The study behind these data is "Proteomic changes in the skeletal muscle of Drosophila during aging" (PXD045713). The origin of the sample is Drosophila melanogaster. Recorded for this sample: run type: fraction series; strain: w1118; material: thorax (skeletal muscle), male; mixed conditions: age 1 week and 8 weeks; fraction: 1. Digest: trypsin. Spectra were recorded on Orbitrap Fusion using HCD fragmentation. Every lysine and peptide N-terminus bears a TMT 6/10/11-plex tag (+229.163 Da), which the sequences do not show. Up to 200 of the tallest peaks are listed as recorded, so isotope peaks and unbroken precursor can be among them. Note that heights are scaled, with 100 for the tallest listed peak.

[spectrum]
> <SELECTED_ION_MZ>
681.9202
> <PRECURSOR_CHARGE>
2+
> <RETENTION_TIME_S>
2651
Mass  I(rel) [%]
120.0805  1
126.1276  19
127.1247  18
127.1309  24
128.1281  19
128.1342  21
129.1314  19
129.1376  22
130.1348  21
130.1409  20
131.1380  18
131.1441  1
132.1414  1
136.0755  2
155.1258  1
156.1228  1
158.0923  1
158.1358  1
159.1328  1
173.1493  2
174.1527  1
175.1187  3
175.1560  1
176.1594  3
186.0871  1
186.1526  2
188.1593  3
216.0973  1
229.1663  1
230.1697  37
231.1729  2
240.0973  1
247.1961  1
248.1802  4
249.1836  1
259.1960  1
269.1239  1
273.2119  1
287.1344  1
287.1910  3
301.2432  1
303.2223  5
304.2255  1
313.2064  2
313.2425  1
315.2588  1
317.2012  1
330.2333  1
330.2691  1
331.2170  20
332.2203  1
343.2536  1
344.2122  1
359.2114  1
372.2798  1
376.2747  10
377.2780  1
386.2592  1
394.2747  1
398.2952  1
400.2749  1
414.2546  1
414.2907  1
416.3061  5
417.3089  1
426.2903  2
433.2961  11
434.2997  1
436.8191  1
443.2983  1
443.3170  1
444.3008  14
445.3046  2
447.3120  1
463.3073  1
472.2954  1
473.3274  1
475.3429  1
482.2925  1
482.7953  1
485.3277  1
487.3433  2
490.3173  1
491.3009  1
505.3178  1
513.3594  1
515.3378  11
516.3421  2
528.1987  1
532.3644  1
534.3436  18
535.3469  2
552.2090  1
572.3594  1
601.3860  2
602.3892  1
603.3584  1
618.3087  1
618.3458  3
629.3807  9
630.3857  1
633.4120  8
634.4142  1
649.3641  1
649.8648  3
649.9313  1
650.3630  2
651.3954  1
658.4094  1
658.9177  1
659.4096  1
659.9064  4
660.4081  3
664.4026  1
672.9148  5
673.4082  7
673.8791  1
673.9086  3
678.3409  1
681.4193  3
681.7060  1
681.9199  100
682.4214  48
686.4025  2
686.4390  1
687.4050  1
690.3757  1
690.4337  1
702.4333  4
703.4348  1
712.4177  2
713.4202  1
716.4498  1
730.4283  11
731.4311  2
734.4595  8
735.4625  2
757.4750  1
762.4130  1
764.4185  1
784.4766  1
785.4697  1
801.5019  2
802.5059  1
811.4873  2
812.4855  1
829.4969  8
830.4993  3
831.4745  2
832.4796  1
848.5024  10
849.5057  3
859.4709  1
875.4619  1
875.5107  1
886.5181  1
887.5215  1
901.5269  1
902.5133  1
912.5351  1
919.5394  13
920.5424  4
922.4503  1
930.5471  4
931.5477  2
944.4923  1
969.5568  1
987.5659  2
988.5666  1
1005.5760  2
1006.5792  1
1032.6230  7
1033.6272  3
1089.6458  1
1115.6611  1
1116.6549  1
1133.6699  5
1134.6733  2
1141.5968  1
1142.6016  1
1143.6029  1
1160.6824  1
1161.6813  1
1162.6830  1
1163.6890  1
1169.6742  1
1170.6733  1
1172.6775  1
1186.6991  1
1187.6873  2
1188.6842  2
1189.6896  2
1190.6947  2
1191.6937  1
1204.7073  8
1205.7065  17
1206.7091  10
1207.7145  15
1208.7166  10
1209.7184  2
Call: TIANTVTGK (confident)
Modifications: only the fixed ones; Elemental formula: C54[13C]8H109N13[15N]2O18; Calculated monoisotopic mass: 1361.8284 Da; Precursor mass error: -1.9 ppm; Matched intensity: 78%; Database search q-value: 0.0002; Measured neutral mass: 1361.826 Da
Annotation: 126.1276 reporter | 127.1247 reporter | 127.1309 reporter | 128.1281 reporter | 128.1342 reporter | 129.1314 reporter | 129.1376 reporter | 130.1348 reporter | 130.1409 reporter | 131.1380 reporter | 131.1441 reporter | 132.1414 reporter isotope | 158.0923 int AN-CO | 186.0871 int AN | 216.0973 int NT | 230.1697 whole tag | 231.1729 whole tag isotope | 269.1239 int ANT-H2O | 287.1344 int ANT | 303.2223 a1 | 304.2255 a1 isotope | 331.2170 b1 | 332.2203 b1 isotope | 376.2747 y1 | 377.2780 y1 isotope | 416.3061 a2 | 417.3089 a2 isotope | 426.2903 b2-H2O | 433.2961 y2 | 434.2997 y2 isotope | 444.3008 b2 | 445.3046 b2 isotope | 487.3433 a3 | 515.3378 b3 | 516.3421 b3 isotope | 534.3436 y3 | 535.3469 y3 isotope | 601.3860 a4 | 602.3892 a4 isotope | 629.3807 b4 | 630.3857 b4 isotope | 633.4120 y4 | 634.4142 y4 isotope | 672.9148 parent-H2O++ | 673.4082 parent-NH3++ | 673.9086 parent-NH3++ isotope | 681.9199 parent++ | 682.4214 parent++ isotope | 702.4333 a5 | 703.4348 a5 isotope | 712.4177 b5-H2O | 713.4202 b5-H2O isotope | 716.4498 y5-H2O | 730.4283 b5 | 731.4311 b5 isotope | 734.4595 y5 | 735.4625 y5 isotope | 801.5019 a6 | 802.5059 a6 isotope | 811.4873 b6-H2O | 812.4855 b6-H2O isotope | 829.4969 b6 | 830.4993 b6 isotope | 831.4745 y6-NH3 | 832.4796 y6-NH3 isotope | 848.5024 y6 | 849.5057 y6 isotope | 901.5269 y7-H2O | 902.5133 y7-NH3 | 912.5351 b7-H2O | 919.5394 y7 | 920.5424 y7 isotope | 930.5471 b7 | 931.5477 b7 isotope | 969.5568 b8-H2O | 987.5659 b8 | 988.5666 b8 isotope | 1032.6230 y8 | 1033.6272 y8 isotope